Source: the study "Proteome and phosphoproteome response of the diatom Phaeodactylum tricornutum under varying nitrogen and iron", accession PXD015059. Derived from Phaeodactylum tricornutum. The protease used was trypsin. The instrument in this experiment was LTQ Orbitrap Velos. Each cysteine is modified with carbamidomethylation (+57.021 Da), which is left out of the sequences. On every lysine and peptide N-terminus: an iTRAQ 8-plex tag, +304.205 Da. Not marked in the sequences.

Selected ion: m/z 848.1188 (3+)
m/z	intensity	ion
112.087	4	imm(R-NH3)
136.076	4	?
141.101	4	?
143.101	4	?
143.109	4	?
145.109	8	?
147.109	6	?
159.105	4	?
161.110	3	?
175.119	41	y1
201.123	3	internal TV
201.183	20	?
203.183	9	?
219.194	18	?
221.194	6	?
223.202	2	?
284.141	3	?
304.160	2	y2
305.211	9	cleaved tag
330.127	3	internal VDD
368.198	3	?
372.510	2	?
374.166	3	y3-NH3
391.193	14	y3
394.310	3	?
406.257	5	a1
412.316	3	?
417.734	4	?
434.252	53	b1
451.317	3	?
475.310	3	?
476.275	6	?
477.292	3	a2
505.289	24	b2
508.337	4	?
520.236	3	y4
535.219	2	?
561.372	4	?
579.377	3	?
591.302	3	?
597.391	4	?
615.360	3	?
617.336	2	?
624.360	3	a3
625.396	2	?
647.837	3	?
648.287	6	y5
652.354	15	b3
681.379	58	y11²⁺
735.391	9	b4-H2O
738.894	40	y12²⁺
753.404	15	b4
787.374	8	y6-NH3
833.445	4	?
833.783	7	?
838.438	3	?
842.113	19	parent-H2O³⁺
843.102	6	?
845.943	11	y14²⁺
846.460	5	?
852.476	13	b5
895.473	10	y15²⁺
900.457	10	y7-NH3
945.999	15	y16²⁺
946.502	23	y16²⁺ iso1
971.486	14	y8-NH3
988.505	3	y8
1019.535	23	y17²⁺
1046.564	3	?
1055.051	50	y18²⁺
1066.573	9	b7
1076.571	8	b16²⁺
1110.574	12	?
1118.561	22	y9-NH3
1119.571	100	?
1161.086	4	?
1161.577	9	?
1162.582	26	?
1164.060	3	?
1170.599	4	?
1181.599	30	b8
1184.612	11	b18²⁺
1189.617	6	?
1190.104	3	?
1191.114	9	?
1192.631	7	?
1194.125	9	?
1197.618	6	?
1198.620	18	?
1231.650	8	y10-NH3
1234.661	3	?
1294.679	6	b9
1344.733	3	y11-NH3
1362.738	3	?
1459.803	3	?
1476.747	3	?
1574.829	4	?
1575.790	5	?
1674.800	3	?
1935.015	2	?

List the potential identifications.
EAFTVVDDLLFALRQESER
ID confidence: confident, 99%
Close rivals: n/a

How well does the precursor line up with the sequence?
The error is -1.4 ppm relative to the theoretical m/z of 848.1200.